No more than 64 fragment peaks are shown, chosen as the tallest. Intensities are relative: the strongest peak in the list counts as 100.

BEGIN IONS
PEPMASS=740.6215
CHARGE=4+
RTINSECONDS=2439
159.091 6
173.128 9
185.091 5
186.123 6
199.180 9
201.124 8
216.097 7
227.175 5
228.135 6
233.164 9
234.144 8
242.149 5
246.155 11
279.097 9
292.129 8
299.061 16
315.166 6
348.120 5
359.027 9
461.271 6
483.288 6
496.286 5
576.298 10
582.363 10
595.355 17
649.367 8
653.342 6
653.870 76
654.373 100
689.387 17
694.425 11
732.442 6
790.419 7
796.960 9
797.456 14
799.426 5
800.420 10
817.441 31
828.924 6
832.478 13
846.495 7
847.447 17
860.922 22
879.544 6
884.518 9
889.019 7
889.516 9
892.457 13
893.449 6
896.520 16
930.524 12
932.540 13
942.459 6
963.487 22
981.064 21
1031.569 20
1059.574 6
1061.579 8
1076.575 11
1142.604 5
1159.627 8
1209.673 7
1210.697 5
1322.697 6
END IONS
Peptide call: REPLVVGKPSTFM[+15.9949]M[+15.9949]DYLANEFNIQK (0.90)
PTMs: oxidation on M13 and oxidation on M14 | Formula: C132H207N33O40S2 | Bonds covered: 9 of 24 | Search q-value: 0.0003 | Residues whose order the peaks leave open: R1-L4, G7-K8, P9-D15, N19-E20, F21-K25
Identified fragments:
mz,ion
496.286,b4
595.355,b5
649.367,y5
694.425,b6
860.922,b15²⁺
879.544,b8
892.457,y7
942.459,b16²⁺
963.487,y8
1076.575,y9

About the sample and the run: In terms of species, the sample is from Nicotiana benthamiana. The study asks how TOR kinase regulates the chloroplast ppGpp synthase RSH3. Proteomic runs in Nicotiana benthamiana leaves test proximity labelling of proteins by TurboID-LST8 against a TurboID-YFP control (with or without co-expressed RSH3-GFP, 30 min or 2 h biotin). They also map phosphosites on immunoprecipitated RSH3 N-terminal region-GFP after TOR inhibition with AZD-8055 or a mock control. The sample: material: leaf; treatment: biotin labelling; time: 2 h; extract: streptavidin enrichment of biotinylated proteins. The proteins had been digested by trypsin. Precursors were fragmented using HCD; instrument: Q Exactive.